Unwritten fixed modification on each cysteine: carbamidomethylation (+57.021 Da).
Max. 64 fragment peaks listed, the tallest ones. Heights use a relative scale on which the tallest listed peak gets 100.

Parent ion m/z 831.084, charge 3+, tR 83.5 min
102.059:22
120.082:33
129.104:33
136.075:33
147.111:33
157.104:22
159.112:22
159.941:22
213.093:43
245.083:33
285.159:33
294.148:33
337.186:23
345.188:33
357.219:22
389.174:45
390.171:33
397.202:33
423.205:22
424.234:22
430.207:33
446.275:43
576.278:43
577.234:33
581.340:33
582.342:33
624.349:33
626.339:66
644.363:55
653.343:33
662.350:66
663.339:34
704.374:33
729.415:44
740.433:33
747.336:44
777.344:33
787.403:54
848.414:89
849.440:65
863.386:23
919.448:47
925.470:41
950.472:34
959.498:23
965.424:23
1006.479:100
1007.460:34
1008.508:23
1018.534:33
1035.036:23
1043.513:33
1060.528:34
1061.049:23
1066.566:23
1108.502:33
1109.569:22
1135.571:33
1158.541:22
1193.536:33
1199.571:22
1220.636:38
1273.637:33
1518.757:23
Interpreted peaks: [(446.275, "y4"), (662.350, "y6 +SE"), (848.414, "y8 +AD"), (919.448, "y9 +A"), (1006.479, "y10 +S"), (1220.636, "y12 +IT"), (626.339, "b7"), (1043.513, "b11"), (357.219, "y3-H2O"), (1518.757, "y15-NH3")]
Match: ALEAGALLGCSIDITSAADSEAVTR [probable, 90%]
Chemical formula: C103H175N29O40S
Calculated mass: 2490.2272 Da
Bonds covered: 8 of 24
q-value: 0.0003
Stretches of unproven order: A1-L7, L8-S11, I12-D13, I14-T15, A18-D19, S20-E21, A22-R25

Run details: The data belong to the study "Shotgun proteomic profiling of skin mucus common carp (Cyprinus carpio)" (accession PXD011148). The biological source of the sample is Cyprinus carpio. Sample conditions: material: skin mucus; treatment: Ichthyophthirius multifiliis exposure by cohabitation; time: 1 day post-exposure; group: exposed 1 day. Peptides were generated by digestion with trypsin. Data acquired on TripleTOF 5600.